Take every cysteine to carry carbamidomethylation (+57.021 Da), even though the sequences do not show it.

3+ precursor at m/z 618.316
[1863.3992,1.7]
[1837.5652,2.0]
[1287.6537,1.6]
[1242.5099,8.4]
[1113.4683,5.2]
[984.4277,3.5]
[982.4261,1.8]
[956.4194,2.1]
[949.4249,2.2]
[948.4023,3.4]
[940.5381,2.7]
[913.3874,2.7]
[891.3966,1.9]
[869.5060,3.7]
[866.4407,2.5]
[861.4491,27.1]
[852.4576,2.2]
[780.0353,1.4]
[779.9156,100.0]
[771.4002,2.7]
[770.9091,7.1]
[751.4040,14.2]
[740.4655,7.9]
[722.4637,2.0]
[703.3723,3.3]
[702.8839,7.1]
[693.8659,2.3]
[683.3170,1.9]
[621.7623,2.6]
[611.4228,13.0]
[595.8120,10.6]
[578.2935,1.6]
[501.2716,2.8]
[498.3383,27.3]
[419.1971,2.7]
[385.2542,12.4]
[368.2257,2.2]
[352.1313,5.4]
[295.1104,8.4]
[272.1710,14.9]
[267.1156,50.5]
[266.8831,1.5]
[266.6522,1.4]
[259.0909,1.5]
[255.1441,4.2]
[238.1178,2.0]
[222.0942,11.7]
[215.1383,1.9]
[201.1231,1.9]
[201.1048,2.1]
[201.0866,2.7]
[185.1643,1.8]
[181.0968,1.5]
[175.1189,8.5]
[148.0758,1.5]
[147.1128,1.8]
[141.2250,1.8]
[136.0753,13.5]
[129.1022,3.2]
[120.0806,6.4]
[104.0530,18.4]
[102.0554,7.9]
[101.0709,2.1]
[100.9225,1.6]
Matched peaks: none made
Peptide candidates: unknown
Observed mass: 1851.926 Da

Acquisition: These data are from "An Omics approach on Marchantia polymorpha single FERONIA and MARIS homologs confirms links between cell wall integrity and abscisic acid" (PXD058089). The sample material stems from Marchantia polymorpha. The sample: run type: fraction series; material: thallus with rhizoids; pooled conditions: Tak-1, Tak-2, Mpfer-1, Mpmri-1; extract: strong cation exchange fractionation; fraction: SCX fraction 8. Proteins were subjected to digestion with trypsin. MS instrument: Q Exactive Plus | fragmentation: HCD.